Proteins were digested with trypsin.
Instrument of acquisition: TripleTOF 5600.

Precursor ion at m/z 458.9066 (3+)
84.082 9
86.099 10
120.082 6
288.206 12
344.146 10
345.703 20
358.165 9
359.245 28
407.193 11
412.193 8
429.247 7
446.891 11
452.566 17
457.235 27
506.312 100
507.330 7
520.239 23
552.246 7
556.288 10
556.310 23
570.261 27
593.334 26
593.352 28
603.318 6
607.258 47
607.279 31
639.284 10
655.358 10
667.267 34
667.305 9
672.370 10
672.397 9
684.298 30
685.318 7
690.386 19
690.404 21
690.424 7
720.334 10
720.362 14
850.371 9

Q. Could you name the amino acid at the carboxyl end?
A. It is lysine (K).

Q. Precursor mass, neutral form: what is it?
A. 1373.698 Da, from (m/z − 1.00728) × 3.

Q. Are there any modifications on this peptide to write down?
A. No, none.

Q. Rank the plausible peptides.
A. VDEIVVLSGDNSK
Certainty: 0.99
Other possibilities: none found

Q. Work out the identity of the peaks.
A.
* 520.239 = y_5
* 607.258 = y_6 +S
* 720.362 = y_7 +L
* 344.146 = b_3 +VDE
* 457.235 = b_4 +I
* 556.288 = b_5 +V
* 655.358 = b_6 +V
* 358.165 = DEI internal
* 84.082 = K-NH3 immonium
* 86.099 = L/I immonium

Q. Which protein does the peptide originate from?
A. Flotillin-2 (FLOT2, Q14254), residues 378 to 390.

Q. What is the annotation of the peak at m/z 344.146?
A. The peak at m/z 344.146 comes from b_3, that is, the first 3 residues (VDE), charge 1+.

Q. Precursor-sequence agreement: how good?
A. A theoretical m/z of 458.9086 puts the error at -4.3 ppm.